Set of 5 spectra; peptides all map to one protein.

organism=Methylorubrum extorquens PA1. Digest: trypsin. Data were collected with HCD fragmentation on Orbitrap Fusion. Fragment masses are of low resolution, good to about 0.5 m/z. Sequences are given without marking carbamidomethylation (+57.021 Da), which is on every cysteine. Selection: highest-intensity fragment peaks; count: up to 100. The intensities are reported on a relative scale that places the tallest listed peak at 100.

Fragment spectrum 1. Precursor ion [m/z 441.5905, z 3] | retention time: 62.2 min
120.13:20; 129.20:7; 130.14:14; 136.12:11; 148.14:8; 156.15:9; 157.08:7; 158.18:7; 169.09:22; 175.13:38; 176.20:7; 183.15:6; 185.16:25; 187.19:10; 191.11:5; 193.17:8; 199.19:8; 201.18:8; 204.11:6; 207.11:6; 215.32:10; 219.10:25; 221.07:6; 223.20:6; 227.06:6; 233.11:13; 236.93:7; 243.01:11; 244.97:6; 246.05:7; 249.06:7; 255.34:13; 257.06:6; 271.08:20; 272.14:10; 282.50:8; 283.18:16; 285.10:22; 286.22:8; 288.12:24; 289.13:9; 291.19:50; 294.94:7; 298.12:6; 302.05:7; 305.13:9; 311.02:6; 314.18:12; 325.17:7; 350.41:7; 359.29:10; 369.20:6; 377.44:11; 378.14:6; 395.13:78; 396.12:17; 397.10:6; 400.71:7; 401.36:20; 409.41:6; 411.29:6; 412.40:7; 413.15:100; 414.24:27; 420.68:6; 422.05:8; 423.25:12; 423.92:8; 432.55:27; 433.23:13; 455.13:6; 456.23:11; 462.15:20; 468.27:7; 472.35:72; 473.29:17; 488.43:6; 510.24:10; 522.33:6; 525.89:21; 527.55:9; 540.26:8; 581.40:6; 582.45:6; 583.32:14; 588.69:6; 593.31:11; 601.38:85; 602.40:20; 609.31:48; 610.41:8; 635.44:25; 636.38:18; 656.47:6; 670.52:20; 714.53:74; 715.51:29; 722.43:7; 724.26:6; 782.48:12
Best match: HFQPVIEAIIR
Reliability: 99%
Could also be: none
Fragment matches:
120.13 Imm-F
175.13 y1
285.10 b2
288.12 y2
305.13 b5^2+
395.13 b3-H2O
396.12 b3-H2O 13C
401.36 y3
413.15 b3
414.24 b3 13C
472.35 y4
473.29 y4 13C
510.24 b4
593.31 y10^2+
601.38 y5
602.40 y5 13C
609.31 b5
610.41 b5 13C
714.53 y6
715.51 y6 13C
722.43 b6

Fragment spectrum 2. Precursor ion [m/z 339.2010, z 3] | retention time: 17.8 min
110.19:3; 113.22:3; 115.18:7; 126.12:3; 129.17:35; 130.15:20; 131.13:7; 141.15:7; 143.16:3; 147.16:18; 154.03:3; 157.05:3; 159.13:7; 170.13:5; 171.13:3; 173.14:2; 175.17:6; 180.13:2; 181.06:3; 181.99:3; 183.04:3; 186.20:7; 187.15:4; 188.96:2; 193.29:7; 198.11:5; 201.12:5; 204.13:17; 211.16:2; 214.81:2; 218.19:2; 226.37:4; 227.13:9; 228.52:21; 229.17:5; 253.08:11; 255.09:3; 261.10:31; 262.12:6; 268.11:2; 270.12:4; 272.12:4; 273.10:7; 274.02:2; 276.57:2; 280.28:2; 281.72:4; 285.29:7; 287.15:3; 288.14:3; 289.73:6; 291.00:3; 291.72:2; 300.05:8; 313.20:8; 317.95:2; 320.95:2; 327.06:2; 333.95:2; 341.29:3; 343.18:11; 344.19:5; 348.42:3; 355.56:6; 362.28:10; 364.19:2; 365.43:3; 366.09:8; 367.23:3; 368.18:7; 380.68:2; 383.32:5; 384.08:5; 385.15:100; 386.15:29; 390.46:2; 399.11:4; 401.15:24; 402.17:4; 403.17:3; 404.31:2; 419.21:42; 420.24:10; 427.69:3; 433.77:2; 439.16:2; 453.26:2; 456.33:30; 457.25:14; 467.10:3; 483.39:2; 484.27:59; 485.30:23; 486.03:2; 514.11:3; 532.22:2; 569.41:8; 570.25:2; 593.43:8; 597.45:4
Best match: IRDVIGTGGK
Reliability: 99%
Could also be: none
Fragment matches:
129.17 y1-H2O
147.16 y1
204.13 y2
253.08 b2-NH3
261.10 y3
362.28 y4
385.15 b3
386.15 b3 13C
419.21 y5
420.24 y5 13C
484.27 b4
485.30 b4 13C
597.45 b5

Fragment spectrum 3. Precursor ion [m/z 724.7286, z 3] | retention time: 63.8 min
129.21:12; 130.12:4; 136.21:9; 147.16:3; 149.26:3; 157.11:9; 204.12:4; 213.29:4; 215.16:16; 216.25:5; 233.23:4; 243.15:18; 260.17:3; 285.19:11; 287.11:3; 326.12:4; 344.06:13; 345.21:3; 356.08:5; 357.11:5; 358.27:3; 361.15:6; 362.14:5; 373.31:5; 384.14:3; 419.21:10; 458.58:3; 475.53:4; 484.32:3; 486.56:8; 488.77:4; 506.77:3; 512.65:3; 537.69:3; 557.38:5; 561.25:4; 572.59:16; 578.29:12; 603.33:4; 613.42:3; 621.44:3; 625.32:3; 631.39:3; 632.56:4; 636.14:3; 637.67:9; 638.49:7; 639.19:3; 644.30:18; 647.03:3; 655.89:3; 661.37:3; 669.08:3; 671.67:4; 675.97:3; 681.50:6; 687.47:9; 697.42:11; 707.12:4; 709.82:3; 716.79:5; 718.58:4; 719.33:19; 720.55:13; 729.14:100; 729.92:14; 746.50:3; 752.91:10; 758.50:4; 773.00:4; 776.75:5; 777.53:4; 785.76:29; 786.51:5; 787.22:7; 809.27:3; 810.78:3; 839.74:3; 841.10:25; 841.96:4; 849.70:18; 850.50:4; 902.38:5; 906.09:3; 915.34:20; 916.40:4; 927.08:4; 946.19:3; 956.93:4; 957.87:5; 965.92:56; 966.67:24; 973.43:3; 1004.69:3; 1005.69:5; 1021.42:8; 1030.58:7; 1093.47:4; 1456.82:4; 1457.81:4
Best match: IETMQIPTDKIRDVIGTGGK
Reliability: 99%
Could also be: none
Fragment matches:
129.21 y1-H2O
147.16 y1
204.12 y2
215.16 a2
243.15 b2
326.12 b3-H2O
344.06 b3
419.21 y5
572.59 y11^2+
603.33 b5
613.42 y7-H2O
631.39 y7
644.30 y18^3+
729.14 y14^2+
746.50 y8
785.76 y15^2+
849.70 y16^2+
902.38 y9
915.34 y17^2+
965.92 y18^2+
1021.42 y19-H2O^2+ or y19-NH3^2+
1456.82 y14
1457.81 y14 13C

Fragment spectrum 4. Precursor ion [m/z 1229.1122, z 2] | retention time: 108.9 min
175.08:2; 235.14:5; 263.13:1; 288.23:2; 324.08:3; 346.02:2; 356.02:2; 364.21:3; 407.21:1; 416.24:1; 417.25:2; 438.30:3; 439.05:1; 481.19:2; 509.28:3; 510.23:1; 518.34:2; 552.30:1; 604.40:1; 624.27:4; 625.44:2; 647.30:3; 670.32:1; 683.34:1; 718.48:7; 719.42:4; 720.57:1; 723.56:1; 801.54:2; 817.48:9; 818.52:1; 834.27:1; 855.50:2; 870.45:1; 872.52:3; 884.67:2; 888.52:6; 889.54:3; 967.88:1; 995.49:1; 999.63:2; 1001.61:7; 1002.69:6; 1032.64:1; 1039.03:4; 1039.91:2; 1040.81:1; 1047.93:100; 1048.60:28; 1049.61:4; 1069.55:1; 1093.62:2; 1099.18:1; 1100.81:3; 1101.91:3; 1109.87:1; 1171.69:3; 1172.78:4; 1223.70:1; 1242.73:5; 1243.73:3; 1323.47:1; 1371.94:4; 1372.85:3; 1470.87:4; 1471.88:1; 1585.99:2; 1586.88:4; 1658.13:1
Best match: DFTPPENADVEAAVLAVAETELR
Reliability: 99%
Could also be: none
Fragment matches:
235.14 a2
288.23 y2
364.21 b3
417.25 y3
518.34 y4
647.30 y5
718.48 y6
719.42 y6 13C
801.54 b7
817.48 y7
818.52 y7 13C
872.52 b8
888.52 y8
889.54 y8 13C
1001.61 y9
1002.69 y9 13C
1047.93 y20^2+
1100.81 y10
1242.73 y12
1243.73 y12 13C
1371.94 y13
1372.85 y13 13C
1470.87 y14
1471.88 y14 13C
1585.99 y15

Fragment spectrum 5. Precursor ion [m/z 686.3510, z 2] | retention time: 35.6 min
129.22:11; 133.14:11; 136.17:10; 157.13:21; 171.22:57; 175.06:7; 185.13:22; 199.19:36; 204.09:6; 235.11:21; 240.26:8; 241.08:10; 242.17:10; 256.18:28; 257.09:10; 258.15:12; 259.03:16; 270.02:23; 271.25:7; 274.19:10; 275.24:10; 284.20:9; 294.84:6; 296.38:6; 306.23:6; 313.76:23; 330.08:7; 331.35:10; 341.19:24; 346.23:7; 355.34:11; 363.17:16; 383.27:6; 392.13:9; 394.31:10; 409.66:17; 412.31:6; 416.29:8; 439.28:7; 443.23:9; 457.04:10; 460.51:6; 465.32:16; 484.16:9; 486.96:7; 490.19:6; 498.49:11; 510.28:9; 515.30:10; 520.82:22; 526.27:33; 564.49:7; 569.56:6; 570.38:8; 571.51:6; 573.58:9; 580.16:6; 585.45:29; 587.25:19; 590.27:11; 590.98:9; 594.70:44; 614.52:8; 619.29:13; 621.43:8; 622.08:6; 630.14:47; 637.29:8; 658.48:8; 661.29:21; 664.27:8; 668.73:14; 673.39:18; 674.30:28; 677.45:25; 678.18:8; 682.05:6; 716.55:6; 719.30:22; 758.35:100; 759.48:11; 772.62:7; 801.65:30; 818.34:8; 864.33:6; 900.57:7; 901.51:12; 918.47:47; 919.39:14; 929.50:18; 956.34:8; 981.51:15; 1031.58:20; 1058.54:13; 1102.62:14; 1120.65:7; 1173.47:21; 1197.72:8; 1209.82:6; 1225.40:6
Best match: VVAALCPAEGEQK
Reliability: 99%
Could also be: none
Fragment matches:
171.22 a2
199.19 b2
242.17 a3
258.15 y2-NH3
270.02 b3
275.24 y2
331.35 y6^2+
341.19 b4
443.23 y4-H2O
587.25 y11^2+
590.27 y5
661.29 y6
677.45 precursor-H2O^2+
758.35 y7
759.48 y7 13C
918.47 y8
919.39 y8 13C
1031.58 y9
1102.62 y10
1173.47 y11
1225.40 b12

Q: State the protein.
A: Polyribonucleotide nucleotidyltransferase (pnp, A9W8P8).

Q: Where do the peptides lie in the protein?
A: HFQPVIEAIIR (211-221), DFTPPENADVEAAVLAVAETELR (232-254), VVAALCPAEGEQK (276-288), IETMQIPTDKIRDVIGTGGK (556-575), IRDVIGTGGK (566-575).

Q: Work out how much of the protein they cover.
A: 9% coverage, from 67 of 745 residues.